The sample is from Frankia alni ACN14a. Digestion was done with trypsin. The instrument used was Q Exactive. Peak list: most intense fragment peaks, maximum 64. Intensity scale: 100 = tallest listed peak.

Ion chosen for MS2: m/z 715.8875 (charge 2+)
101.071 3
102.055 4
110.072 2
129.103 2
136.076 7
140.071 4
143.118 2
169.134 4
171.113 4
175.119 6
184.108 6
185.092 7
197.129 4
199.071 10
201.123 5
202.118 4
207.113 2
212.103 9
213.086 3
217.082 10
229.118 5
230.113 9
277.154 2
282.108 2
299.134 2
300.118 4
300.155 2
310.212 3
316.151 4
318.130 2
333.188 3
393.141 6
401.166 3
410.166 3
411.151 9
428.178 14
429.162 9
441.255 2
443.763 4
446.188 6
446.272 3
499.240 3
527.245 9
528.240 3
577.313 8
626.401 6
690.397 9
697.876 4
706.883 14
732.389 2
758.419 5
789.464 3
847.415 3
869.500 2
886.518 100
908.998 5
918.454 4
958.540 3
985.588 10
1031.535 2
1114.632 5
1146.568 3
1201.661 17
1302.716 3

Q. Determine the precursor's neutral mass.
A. Multiplying (m/z − 1.00728) by 2 gives a neutral mass of 1429.760 Da.

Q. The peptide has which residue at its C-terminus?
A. Arginine, written R.

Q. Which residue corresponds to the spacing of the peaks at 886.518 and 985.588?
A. They sit 99.070 apart, and that matches valine (V) (residue mass 99.068).

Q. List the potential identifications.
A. QTSEVPVIMLTGR - 99%

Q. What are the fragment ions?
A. 886.518 (y8+) | 1201.661 (y11+) | 706.883 (precursor-H2O++) | 428.178 (b4-H2O+) | 199.071 (internal SE-H2O) | 217.082 (internal SE) | 985.588 (y9+) | 230.113 (b2+) | 527.245 (b5-H2O+) | 429.162 (b4-NH3+) | 212.103 (b2-H2O+) | 690.397 (y6+) | 577.313 (y5+) | 175.119 (y1+) | 446.188 (b4+) | 1114.632 (y10+) | 201.123 (internal EV-CO) | 229.118 (internal EV) | 169.134 (internal VP-CO) | 197.129 (internal VP) | 202.118 (a2+) | 316.151 (internal SEV) | 443.763 (y8++) | 102.055 (E immonium) | 300.118 (b3-NH3+) | 101.071 (a1+) | 446.272 (y4+) | 213.086 (b2-NH3+) | 333.188 (y3+) | 1302.716 (y12+) | 789.464 (y7+) | 310.212 (internal PVI) | 299.134 (b3-H2O+) | 869.500 (y8-NH3+) | 441.255 (internal PVIM) | 318.130 (internal TSE)

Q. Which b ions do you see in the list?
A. b2 and b4.